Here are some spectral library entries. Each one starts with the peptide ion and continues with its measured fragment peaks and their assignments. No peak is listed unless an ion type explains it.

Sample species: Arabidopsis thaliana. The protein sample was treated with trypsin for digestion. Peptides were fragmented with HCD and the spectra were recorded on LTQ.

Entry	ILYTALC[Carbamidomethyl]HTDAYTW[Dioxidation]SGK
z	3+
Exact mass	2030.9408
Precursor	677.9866
Peak m/z & Int. & ion \\
1357.550 & 7 & y11 \\
1197.497 & 10 & y10 \\
1060.453 & 11 & y9 \\
959.407 & 7 & y8 \\
903.390 & 29 & y15^2 \\
894.389 & 9 & y15-H2O^2 \\
844.377 & 7 & y7 \\
821.861 & 14 & y14^2 \\
771.334 & 14 & y13^2 \\
610.280 & 13 & y5 \\
509.234 & 6 & y4 \\
449.238 & 8 & internal-LYTA \\
336.154 & 7 & internal-YTA \\
318.144 & 16 & internal-YTA-H2O \\
291.165 & 9 & y3 \\
265.118 & 9 & internal-YT \\
247.107 & 8 & internal-YT-H2O \\
237.121 & 8 & internal-YT-CO \\
235.107 & 8 & internal-AY \\
227.175 & 45 & b2 \\
204.134 & 14 & y2 \\
199.180 & 100 & a2 \\
186.123 & 7 & y2-H2O \\
159.091 & 15 & imm. W \\
147.113 & 17 & y1 \\
136.075 & 65 & imm. Y \\
130.086 & 9 & y1-NH3 \\
129.102 & 26 & y1-H2O \\
110.071 & 16 & imm. H \\
END
Assignment confidence: 90%

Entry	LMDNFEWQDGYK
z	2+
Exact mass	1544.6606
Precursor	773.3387
Peak m/z & Int. & ion \\
1301.539 & 37 & y10 \\
1284.515 & 8 & y10-NH3 \\
1186.510 & 13 & y9 \\
1072.470 & 19 & y8 \\
925.402 & 37 & y7 \\
907.396 & 9 & y7-H2O \\
796.360 & 46 & y6 \\
610.280 & 20 & y5 \\
506.183 & 7 & internal-DNFE \\
482.224 & 26 & y4 \\
377.143 & 10 & internal-DNF \\
367.196 & 35 & y3 \\
361.116 & 10 & internal-MDN \\
360.158 & 13 & b3 \\
245.131 & 25 & b2 \\
217.136 & 100 & a2 \\
159.091 & 9 & imm. W \\
147.112 & 41 & y1 \\
136.075 & 16 & imm. Y \\
130.086 & 16 & y1-NH3 \\
129.102 & 25 & y1-H2O \\
120.081 & 13 & imm. F \\
104.053 & 13 & imm. M \\
END
Assignment confidence: 99%

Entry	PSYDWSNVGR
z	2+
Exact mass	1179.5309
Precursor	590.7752
Peak m/z & Int. & ion \\
1083.481 & 34 & y9 \\
833.386 & 23 & y7 \\
718.362 & 34 & y6 \\
581.768 & 10 & prec-H2O^2 \\
532.282 & 23 & y5 \\
463.176 & 13 & b4 \\
232.140 & 8 & y2 \\
185.092 & 45 & b2 \\
175.118 & 54 & y1 \\
167.081 & 12 & b2-H2O \\
159.091 & 9 & imm. W \\
157.097 & 43 & a2 \\
136.075 & 100 & imm. Y \\
END
Assignment confidence: 99%

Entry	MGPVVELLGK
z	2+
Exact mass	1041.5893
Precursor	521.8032
Peak m/z & Int. & ion \\
911.558 & 36 & y9 \\
854.535 & 14 & y8 \\
757.477 & 31 & y7 \\
658.411 & 82 & y6 \\
559.343 & 27 & y5 \\
538.322 & 6 & internal-PVVEL \\
456.278 & 7 & y9^2 \\
430.300 & 17 & y4 \\
427.770 & 100 & y8^2 \\
425.237 & 8 & internal-PVVE \\
342.202 & 12 & internal-VEL \\
317.218 & 18 & y3 \\
296.196 & 9 & internal-PVV \\
286.121 & 16 & b3 \\
254.149 & 12 & internal-GPV \\
204.134 & 30 & y2 \\
189.068 & 20 & b2 \\
187.108 & 7 & y2-NH3 \\
186.123 & 7 & y2-H2O \\
161.074 & 10 & a2 \\
147.113 & 20 & y1 \\
130.086 & 13 & y1-NH3 \\
129.102 & 20 & y1-H2O \\
104.053 & 59 & imm. M \\
102.055 & 6 & imm. E \\
END
Assignment confidence: 99%